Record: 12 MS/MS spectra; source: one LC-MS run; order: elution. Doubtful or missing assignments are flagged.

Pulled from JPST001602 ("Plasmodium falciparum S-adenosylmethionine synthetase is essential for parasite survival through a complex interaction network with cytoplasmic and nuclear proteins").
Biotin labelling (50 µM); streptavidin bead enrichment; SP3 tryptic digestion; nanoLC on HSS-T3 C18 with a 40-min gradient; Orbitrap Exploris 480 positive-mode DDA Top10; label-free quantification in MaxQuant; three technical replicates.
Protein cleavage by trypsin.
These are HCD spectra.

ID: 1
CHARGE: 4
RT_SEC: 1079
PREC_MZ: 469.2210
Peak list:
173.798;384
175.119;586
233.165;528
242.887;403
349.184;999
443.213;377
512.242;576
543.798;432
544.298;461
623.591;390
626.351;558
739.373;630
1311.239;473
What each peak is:
y1 175.119
y3 349.184
y4 512.242
y6 739.373
Possible peptides:
1. FNHELNENHNIYSSR	0.90
Order taken from the database: F1-H9, N10-I11

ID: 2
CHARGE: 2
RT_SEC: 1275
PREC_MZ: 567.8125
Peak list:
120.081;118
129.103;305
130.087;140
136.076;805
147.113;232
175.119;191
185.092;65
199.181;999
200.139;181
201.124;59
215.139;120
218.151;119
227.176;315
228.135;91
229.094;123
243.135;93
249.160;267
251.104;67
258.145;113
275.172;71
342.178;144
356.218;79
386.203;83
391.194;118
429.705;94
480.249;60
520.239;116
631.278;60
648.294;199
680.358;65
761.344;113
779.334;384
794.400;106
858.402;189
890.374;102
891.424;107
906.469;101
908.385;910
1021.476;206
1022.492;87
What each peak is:
y1 147.113
y2 275.172
y5 680.358
y6 794.400
b2 227.176
y1-18 129.103
y1-17 130.087
y2-17 258.145
y3-18 386.203
y7-17 891.424
a2 199.181
INN internal 342.178
NIYE internal 520.239
imm. Y 136.076
Possible peptides:
1. IINNIYEQK	0.90
Order taken from the database: I5-E7

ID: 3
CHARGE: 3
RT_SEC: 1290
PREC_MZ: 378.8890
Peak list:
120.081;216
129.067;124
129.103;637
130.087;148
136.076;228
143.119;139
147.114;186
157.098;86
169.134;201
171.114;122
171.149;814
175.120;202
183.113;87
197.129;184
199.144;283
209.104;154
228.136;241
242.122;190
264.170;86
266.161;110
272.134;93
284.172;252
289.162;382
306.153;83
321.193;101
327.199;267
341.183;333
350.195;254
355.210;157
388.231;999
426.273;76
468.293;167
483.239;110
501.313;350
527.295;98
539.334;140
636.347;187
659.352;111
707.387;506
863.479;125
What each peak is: no ion series assigned
Possible peptides: unknown

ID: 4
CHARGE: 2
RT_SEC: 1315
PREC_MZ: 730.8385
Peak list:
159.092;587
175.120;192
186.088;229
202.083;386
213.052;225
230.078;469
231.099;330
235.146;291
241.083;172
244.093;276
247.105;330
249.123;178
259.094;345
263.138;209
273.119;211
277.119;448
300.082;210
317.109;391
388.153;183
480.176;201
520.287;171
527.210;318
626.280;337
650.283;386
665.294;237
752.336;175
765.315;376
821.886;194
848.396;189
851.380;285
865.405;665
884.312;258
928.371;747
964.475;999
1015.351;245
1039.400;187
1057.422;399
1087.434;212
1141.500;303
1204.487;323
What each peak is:
y2 247.105
b8 865.405
b9 964.475
y2-17 230.078
y3-17 317.109
y4-17 480.176
y7-17 765.315
PNEGE internal 527.210
PNEGEV internal 626.280
Possible peptides:
1. LPQPNEGEVYSNN	0.85
2. none of these	0.15
Order taken from the database: L1-E8, Y10-S11

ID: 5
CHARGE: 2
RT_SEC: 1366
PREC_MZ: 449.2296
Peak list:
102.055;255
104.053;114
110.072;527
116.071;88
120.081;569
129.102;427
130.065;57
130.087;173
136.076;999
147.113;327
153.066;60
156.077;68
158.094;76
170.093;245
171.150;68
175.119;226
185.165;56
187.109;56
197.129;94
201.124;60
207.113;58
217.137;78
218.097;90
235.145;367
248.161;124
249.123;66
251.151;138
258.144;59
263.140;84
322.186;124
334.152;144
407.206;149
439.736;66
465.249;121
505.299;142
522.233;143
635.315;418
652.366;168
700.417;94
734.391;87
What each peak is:
y1 175.119
y3 407.206
y4 522.233
y5 635.315
y6 734.391
b2 263.140
y1-17 158.094
a2 235.145
imm. M 104.053
imm. Y 136.076
Possible peptides:
1. YVIDTMR	0.90
Order taken from the database: T5-M6

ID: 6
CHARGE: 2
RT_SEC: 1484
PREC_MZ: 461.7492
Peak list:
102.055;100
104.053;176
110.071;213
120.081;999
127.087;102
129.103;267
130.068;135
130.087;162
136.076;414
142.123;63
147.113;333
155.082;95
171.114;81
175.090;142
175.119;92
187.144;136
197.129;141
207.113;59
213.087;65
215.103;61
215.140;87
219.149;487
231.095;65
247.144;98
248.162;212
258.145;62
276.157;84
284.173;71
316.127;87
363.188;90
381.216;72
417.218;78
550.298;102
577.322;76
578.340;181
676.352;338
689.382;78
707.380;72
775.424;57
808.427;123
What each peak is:
y1 147.113
y2 248.162
y3 363.188
y6 676.352
y7 775.424
b2 247.144
y1-18 129.103
y1-17 130.087
a2 219.149
VD internal 215.103
imm. F 120.081
Possible peptides:
1. FVVDVDTK	0.80
2. none of these	0.20

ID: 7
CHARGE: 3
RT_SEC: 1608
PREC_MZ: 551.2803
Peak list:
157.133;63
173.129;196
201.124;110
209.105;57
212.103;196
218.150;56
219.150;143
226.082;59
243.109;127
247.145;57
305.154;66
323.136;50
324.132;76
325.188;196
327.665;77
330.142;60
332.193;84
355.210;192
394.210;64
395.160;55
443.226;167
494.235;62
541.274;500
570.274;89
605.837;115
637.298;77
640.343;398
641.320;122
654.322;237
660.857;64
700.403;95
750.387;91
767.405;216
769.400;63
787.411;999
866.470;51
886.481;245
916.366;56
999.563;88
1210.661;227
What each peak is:
y8 787.411
y8^2 394.210
y9 886.481
b3 212.103
b7 494.235
y8-18 769.400
ANG internal 243.109
Possible peptides:
1. GPGGGPAASGGVAEGIANGR	0.55
2. none of these	0.45
Another precursor seems to contribute: LSNQPNLVFVGEHAK, 3+, precursor 551.63. Ions: b2 201.124, y2 218.150, y3 355.210, b4 443.226, y5 541.274, y6 640.343, b6 654.322, b7 767.405, y9 999.563, y11 1210.661

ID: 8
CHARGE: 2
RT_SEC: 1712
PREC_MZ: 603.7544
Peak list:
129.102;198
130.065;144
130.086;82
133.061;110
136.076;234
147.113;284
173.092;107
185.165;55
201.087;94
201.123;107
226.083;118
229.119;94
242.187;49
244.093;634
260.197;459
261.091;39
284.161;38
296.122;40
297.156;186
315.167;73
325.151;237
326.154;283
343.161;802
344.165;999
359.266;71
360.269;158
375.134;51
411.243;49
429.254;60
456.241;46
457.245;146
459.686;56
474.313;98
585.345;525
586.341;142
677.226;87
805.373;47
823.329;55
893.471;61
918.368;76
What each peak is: no ion series assigned
Possible peptides: no peptide assigned

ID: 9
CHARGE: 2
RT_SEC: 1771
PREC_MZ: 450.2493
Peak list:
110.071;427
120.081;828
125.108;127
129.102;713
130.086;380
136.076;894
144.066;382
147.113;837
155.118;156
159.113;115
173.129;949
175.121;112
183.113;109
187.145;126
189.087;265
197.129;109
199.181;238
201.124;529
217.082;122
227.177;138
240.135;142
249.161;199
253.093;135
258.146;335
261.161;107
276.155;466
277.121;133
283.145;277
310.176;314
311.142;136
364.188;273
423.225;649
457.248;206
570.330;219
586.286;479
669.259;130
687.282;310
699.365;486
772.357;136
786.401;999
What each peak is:
y1 147.113
y2 276.155
y3 423.225
y4 586.286
y5 699.365
y6 786.401
b2 201.124
y1-18 129.102
y1-17 130.086
y2-18 258.146
b2-18 183.113
a2 173.129
FE internal 277.121
YF-28 internal 283.145
YF internal 311.142
SLY internal 364.188
imm. F 120.081
imm. Y 136.076
Possible peptides:
1. LSLYFEK	0.98
Order taken from the database: none

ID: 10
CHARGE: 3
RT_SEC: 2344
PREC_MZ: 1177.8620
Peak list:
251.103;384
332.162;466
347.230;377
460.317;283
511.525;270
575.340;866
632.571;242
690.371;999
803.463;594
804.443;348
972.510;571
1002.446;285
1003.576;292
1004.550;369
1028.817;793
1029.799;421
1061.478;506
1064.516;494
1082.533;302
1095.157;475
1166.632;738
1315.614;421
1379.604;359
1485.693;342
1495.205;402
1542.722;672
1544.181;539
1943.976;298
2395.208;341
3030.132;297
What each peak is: no ion series assigned
Possible peptides: no reliable match

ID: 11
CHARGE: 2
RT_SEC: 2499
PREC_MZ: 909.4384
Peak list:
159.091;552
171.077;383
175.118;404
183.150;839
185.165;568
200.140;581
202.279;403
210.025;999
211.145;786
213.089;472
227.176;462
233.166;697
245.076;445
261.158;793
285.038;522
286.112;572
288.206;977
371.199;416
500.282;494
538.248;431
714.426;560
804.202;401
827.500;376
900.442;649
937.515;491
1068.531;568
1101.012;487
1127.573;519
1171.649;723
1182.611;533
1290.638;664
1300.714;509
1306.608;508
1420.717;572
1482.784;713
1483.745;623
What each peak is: no ion series assigned
Possible peptides: no confident match

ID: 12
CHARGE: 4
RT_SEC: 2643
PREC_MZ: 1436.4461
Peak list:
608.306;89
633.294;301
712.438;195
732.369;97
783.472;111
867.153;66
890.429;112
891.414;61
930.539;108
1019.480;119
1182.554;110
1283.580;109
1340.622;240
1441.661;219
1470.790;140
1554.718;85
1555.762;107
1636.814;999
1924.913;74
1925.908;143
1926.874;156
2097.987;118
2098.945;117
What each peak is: no ion series assigned
Possible peptides: unknown